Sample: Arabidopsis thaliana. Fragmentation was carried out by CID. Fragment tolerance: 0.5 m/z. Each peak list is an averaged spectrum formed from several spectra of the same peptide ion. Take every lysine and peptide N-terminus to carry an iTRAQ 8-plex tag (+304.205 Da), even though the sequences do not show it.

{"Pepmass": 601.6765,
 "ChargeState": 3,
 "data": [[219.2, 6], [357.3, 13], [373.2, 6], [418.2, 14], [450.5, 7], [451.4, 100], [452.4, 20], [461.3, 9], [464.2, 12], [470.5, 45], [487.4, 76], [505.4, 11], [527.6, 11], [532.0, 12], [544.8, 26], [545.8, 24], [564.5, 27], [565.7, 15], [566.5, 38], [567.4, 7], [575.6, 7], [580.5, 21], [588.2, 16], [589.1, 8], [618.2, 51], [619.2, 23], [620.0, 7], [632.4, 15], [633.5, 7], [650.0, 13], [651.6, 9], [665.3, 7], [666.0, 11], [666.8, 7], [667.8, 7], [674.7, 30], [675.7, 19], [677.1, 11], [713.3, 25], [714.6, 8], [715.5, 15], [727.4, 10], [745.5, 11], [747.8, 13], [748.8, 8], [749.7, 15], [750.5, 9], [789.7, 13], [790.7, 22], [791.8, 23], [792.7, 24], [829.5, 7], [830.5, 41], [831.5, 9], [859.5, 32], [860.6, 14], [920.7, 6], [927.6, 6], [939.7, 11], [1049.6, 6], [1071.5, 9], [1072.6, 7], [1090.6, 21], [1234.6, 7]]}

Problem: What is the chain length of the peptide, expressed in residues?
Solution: Number of residues: 10.

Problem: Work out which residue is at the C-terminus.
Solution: Lysine, i.e. K.

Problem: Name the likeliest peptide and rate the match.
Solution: LSPIDPYFDK, secure, 99%

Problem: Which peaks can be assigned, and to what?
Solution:
- y3++, 357.3
- b1, 418.2
- y1, 451.4
- y1 13C, 452.4
- b6++, 464.2
- y5++, 487.4
- b2, 505.4
- y6++, 544.8
- y2, 566.5
- y2 13C, 567.4
- y8++, 650.0
- b9++, 677.1
- y3, 713.3
- b4, 715.5
- b5, 830.5
- b5 13C, 831.5
- y4-NH3, 859.5
- y4-NH3 13C, 860.6
- b6, 927.6
- b7, 1090.6